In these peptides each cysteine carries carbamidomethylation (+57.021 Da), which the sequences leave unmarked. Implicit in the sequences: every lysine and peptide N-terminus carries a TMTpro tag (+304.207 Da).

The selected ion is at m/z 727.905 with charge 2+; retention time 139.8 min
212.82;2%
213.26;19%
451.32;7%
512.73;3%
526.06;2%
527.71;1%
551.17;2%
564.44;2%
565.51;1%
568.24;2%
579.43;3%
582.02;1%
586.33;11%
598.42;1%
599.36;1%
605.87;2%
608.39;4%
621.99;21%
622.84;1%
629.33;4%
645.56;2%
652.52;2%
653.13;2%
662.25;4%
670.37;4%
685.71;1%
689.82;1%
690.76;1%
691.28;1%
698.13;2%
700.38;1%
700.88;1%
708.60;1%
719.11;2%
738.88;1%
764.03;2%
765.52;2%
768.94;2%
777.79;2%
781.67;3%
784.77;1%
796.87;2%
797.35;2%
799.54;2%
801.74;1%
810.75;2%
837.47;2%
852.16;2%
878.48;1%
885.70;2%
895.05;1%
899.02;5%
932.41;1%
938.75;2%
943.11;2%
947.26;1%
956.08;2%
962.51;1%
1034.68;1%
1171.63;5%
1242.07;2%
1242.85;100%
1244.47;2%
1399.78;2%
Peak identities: 213.26: y2; 645.56: y6; 810.75: b4; 1171.63: b7; 1242.85: b8
Leading candidate: FMVQTIFAPP
Confidence: 40%
Alternatives: none of these - 60%
Precursor neutral mass: 1453.795 Da

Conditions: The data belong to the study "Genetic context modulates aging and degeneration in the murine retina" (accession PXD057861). Source organism: Mus musculus. Digestion protease: trypsin. Spectra were recorded on Orbitrap Eclipse using CID fragmentation. Fragment tolerance: 0.5 m/z.